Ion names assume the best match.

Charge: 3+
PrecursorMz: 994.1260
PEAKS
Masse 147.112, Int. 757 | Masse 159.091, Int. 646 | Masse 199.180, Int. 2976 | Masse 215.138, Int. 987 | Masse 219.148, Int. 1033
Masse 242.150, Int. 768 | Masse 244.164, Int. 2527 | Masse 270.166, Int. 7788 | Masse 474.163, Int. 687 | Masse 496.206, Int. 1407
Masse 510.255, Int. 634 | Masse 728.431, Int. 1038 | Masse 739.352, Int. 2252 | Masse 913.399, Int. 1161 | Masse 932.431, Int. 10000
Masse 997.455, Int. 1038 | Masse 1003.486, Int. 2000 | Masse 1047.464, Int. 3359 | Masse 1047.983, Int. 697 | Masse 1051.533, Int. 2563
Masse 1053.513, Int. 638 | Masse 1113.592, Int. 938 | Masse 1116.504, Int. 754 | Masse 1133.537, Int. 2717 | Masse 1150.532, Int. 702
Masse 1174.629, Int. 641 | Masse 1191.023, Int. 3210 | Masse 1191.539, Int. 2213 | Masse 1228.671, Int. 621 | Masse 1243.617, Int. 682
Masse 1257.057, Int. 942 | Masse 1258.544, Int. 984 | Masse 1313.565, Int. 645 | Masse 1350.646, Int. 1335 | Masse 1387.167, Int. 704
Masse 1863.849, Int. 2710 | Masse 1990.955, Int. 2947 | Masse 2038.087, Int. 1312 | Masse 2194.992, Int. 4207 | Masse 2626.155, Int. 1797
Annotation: 147.11 y1 | 1243.62 y10 | 1863.85 y15 | 932.43 y15 2+ | 1047.46 y17 2+ | 2194.99 y18 | 1133.54 y19 2+ | 1191.02 y20 2+ | 2626.16 y22 | 1313.57 y22 2+ | 199.18 a2 | 242.15 int(IQ) | 474.16 int(PC(cam)TD) | 159.09 immonium W
Top candidate: LIQNMDATTEPC(cam)TDFFK(me)YAC(cam)GGWLK 0.35
Observed mass: 2979.356 Da

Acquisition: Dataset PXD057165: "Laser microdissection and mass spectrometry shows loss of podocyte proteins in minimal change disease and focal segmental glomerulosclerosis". organism=Homo sapiens. Conditions of this sample: material: kidney glomeruli (laser-microdissected, FFPE biopsy); clinical group: membranous nephropathy. Protease used: trypsin. Spectra from Q Exactive.